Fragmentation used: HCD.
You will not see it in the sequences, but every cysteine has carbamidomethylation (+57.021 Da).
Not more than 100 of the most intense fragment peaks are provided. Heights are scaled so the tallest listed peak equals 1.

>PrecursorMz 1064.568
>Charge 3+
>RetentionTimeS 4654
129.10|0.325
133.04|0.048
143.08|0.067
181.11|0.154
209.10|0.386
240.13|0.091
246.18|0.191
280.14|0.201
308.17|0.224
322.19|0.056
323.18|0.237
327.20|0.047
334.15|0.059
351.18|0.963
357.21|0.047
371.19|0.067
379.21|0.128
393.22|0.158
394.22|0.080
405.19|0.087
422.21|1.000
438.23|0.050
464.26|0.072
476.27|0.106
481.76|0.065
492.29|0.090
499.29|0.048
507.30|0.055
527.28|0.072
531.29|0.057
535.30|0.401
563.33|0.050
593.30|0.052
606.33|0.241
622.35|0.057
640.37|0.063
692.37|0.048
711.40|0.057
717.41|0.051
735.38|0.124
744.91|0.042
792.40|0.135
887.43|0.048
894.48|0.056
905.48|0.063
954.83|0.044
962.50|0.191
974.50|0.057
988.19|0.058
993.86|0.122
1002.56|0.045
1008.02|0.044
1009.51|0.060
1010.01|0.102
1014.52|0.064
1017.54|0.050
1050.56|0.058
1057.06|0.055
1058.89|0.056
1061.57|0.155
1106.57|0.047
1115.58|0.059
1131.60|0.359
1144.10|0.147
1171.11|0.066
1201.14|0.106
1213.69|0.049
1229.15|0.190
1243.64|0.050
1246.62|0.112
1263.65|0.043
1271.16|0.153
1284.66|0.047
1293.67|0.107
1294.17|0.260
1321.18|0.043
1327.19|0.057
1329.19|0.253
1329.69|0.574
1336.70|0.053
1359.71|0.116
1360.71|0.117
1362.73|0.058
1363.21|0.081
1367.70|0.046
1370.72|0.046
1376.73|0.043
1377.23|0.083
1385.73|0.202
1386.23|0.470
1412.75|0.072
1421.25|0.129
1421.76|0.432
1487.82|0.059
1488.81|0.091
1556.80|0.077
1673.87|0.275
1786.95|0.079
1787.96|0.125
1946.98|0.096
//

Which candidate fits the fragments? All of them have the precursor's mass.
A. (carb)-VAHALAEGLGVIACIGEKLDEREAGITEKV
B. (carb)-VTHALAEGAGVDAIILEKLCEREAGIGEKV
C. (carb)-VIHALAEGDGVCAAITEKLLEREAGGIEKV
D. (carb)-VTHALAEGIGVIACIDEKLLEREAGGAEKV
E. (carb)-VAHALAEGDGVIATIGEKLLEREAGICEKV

Selected: A, (carb)-VAHALAEGLGVIACIGEKLDEREAGITEKV.

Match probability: 0.99
Labelled peaks: 133.04 [imm(C(cam))], 143.08 [b1+], 181.11 [internal-AH-CO], 209.10 [internal-AH], 246.18 [y2+], 280.14 [internal-AHA], 322.19 [internal-HAL], 323.18 [a3+], 327.20 [internal-GLGV], 351.18 [b3+], 357.21 [y3-H2O+], 371.19 [internal-LAEG], 393.22 [internal-AHAL], 394.22 [a4+], 422.21 [b4+], 476.27 [y4+], 481.76 [b10++], 507.30 [a5+], 531.29 [b11++], 535.30 [b5+], 606.33 [b6+], 717.41 [y7+], 735.38 [b7+], 792.40 [b8+], 905.48 [b9+], 962.50 [b10+], 1002.56 [y9+], 1009.51 [y18++], 1010.01 [y18++ iso1], 1057.06 [y19-H2O++], 1058.89 [precursor-NH3+++], 1061.57 [b11+], 1115.58 [y20++], 1131.60 [y10+], 1144.10 [y21++], 1229.15 [y23++], 1246.62 [y11+], 1284.66 [y24-H2O++], 1293.67 [y24++], 1294.17 [y24++ iso1], 1329.19 [y25++], 1329.69 [y25++ iso1], 1359.71 [y12+], 1360.71 [y12+ iso1], 1376.73 [y26-H2O++], 1377.23 [y26-NH3++], 1385.73 [y26++], 1386.23 [y26++ iso1], 1412.75 [y27-NH3++], 1421.25 [y27++], 1487.82 [y13+], 1488.81 [y13+ iso1], 1673.87 [y15+], 1786.95 [y16+], 1787.96 [y16+ iso1], 1946.98 [y17+]